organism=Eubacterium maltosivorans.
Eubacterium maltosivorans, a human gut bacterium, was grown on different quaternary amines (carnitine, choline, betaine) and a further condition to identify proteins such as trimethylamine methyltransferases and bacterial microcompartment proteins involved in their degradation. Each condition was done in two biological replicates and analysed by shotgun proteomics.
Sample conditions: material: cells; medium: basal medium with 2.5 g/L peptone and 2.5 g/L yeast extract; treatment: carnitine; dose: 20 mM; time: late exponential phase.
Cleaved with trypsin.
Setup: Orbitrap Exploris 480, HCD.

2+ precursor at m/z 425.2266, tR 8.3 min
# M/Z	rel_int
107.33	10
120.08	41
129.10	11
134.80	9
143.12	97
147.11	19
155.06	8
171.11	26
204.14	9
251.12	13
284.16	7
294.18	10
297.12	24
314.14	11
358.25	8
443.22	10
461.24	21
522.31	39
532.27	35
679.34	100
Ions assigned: {"y_1 +K": 147.11, "y_2 +G": 204.14, "y_4 +EQ": 461.24, "y_5 +A": 532.27, "y_6 +F": 679.34, "b_2 +AV": 171.11, "y_1-H2O": 129.10, "y_4-H2O": 443.22, "a_2": 143.12, "imm(F)": 120.08}
Interpretation: AVFAEQGK (confidence 99%)
Error: -0.7 ppm | Explained intensity: 73% | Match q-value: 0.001 | From protein: Alcohol dehydrogenase (CPZ25_017555, A0A4P9CBM2) | Location: 49-56 | Protein's organism: Eubacterium maltosivorans